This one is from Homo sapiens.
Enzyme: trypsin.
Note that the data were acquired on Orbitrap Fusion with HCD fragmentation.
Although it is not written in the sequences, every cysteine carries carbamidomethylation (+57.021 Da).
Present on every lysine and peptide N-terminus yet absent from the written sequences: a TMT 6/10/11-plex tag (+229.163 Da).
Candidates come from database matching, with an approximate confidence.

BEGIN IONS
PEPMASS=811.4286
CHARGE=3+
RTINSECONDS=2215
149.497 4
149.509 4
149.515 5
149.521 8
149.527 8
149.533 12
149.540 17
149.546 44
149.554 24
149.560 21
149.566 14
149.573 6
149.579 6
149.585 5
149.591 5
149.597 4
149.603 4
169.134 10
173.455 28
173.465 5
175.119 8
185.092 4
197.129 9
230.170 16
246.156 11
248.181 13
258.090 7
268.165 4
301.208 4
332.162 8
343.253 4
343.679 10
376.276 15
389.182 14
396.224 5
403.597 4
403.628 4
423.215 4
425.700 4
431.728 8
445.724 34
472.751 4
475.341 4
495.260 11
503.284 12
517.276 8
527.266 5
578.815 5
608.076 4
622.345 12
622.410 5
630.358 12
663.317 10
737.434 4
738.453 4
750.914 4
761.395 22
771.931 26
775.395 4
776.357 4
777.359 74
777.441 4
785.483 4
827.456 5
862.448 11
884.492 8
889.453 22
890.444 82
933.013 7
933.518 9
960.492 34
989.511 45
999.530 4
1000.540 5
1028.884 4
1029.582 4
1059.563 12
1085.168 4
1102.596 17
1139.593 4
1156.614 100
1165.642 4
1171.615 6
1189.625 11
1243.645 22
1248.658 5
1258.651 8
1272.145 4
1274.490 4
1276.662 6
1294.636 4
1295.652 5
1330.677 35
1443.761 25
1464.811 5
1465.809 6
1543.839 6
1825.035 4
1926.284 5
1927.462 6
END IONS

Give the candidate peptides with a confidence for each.
CLCNLVLSSPVAQMLAAEAR
Probability correct: 0.99
Not ruled out: n/a

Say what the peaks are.
PV-CO internal (169.134); y1 (175.119); SP internal (185.092); PV internal (197.129); intact tag (230.170); y2 (246.156); PVA internal (268.165); PVAQ internal (396.224); b2 (503.284); y5 (517.276); PVAQM internal (527.266); y11^2+ (578.815); y6 (630.358); b3 (663.317); y7 (761.395); b4 (777.359); a5 (862.448); y8 (889.453); b5 (890.444); y9 (960.492); b6 (989.511); y10 (1059.563); b7 (1102.596); y11-NH3 (1139.593); y11 (1156.614); b8-H2O (1171.615); b8 (1189.625); y12 (1243.645); a9 (1248.658); b9-H2O (1258.651); b9 (1276.662); y13 (1330.677); y14 (1443.761)

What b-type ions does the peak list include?
b2, b3, b4, b5, b6, b7, b8 and b9.

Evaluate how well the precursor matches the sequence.
The m/z should be 811.4269 in theory, so the error is +2.1 ppm.

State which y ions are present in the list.
y1, y2, y5, y6, y7, y8, y9, y10, y11, y12, y13 and y14.